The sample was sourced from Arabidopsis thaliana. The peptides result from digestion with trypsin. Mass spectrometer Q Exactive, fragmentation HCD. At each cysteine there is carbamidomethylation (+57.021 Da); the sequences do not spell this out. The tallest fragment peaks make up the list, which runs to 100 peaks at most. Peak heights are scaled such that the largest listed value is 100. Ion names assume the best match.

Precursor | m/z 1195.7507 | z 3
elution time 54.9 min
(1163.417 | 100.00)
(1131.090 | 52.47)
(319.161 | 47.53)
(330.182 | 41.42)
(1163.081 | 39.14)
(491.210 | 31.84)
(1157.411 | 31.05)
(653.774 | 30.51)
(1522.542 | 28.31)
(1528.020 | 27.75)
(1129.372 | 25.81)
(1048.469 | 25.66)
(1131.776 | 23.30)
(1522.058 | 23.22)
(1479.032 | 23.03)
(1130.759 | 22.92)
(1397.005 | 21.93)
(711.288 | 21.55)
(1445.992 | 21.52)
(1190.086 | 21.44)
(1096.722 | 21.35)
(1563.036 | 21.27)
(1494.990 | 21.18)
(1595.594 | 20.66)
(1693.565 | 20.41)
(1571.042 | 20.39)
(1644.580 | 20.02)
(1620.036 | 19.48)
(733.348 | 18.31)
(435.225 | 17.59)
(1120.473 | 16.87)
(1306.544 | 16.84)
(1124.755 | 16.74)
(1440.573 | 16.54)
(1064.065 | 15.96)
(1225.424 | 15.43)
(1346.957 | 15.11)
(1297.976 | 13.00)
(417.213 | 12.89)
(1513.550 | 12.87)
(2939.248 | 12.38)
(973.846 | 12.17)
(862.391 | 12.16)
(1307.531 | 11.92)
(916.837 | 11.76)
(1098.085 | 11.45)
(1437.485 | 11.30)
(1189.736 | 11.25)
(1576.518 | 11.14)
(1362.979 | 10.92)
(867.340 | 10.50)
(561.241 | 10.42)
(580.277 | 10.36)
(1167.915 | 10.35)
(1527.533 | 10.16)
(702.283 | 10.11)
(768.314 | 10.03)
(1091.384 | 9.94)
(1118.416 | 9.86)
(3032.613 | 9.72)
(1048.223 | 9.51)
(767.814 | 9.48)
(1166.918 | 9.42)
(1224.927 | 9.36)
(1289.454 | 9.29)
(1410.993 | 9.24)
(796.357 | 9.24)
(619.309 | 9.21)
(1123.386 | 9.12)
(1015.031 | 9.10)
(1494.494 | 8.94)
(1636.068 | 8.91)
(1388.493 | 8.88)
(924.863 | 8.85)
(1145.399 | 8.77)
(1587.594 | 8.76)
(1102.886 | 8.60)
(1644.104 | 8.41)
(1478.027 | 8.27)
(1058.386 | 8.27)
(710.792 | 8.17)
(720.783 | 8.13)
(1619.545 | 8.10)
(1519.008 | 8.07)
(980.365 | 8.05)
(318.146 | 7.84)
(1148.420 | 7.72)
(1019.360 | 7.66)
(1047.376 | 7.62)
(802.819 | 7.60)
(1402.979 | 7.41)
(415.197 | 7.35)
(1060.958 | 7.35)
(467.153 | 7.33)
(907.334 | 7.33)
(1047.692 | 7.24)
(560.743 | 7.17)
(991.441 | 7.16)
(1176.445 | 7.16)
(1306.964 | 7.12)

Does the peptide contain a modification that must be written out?
Yes, report phosphorylation on S6 and phosphorylation on S16.

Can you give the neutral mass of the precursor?
The m/z less the proton mass (1.00728), all multiplied by 3, is 3584.230 Da.

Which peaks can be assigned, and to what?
[(319.161, "y3 +GDK"), (491.210, "y5 +GD"), (619.309, "y6 +K"), (733.348, "y7 +N"), (862.391, "y8 +E"), (991.441, "y9 +E"), (1120.473, "y10 +E"), (560.743, "y10^2"), (1306.544, "y12 +GE"), (653.774, "y12^2"), (710.792, "y13^2 +N"), (767.814, "y14^2 +N"), (1166.918, "y20^2"), (1410.993, "y24^2"), (1494.494, "y25^2 +S[+79.9663]"), (1619.545, "y27^2 +SY"), (435.225, "b4"), (1576.518, "b26^2"), (702.283, "y13-NH3^2"), (907.334, "y16-NH3^2"), (1644.104, "y28-H3PO4^2"), (330.182, "b3-H2O"), (417.213, "b4-H2O"), (580.277, "b5-H2O"), (796.357, "b7-H3PO4"), (1527.533, "b26-H3PO4^2"), (1163.081, "prec-H3PO4^3"), (1189.736, "prec-H2O^3"), (1190.086, "prec-NH3^3"), (415.197, "internal-NKGD"), (768.314, "y14^2+i"), (1163.417, "prec-H3PO4^3+i"), (1494.990, "y25^2+i"), (1620.036, "y27^2+i")]

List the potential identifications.
VTFSYS[+79.9663]EDEDEEEDES[+79.9663]NNGEEEENKGDGDK
Certainty: strong
Alternative assignments: none

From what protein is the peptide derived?
At5g12410 (At5g12410, Q94CK1), residues 84 to 113.

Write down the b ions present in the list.
b4 and b26.

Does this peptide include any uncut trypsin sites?
1, namely after K25.